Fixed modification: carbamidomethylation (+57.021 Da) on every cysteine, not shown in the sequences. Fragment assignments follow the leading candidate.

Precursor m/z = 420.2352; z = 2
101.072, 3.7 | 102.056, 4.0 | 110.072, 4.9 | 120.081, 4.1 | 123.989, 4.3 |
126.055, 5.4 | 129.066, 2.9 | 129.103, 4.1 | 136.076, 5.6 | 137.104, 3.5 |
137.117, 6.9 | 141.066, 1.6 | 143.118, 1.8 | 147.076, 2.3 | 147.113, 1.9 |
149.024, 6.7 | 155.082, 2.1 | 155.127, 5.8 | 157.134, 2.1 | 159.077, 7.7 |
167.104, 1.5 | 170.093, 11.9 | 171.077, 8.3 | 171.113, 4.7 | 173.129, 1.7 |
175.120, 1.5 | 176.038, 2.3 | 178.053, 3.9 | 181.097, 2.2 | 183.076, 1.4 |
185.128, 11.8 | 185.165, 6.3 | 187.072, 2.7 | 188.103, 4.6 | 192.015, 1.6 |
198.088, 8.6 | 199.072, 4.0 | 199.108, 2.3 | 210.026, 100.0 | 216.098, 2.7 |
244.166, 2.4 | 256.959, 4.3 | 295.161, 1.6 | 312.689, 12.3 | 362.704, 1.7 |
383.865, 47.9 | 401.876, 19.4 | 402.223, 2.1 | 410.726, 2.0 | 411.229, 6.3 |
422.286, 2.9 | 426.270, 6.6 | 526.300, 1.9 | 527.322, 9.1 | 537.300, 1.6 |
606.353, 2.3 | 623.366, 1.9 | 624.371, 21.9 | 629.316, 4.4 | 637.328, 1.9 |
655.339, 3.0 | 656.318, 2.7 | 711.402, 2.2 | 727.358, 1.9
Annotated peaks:
  185.128 y1+
  426.270 y3+
  527.322 y4+
  624.371 y5+
  312.689 y5++
  711.402 y6+
  216.098 b2+
  655.339 b6+
  606.353 y5-H2O+
  198.088 b2-H2O+
  199.072 b2-NH3+
  637.328 b6-H2O+
  101.072 a1+
  188.103 a2+
  411.229 prec-H2O++
Sequence: QSPTLQR(+10)
Confidence: confident
Formula: C28[13C]6H60N8[15N]4O12 | Calculated monoisotopic mass: 838.4536 Da | Explained intensity: 24% | Cleavages seen: 5 of 6

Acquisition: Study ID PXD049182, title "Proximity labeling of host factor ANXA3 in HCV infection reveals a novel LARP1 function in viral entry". Sample details: organism: Homo sapiens; hepatitis C virus; strain: Huh7.5; material: cell lysate streptavidin pull-down; extract: biotinylated proteins, streptavidin enrichment, in-gel trypsin digest. Peptides were produced with trypsin as the protease. Peptides were fragmented with HCD and the spectra were recorded on Q Exactive.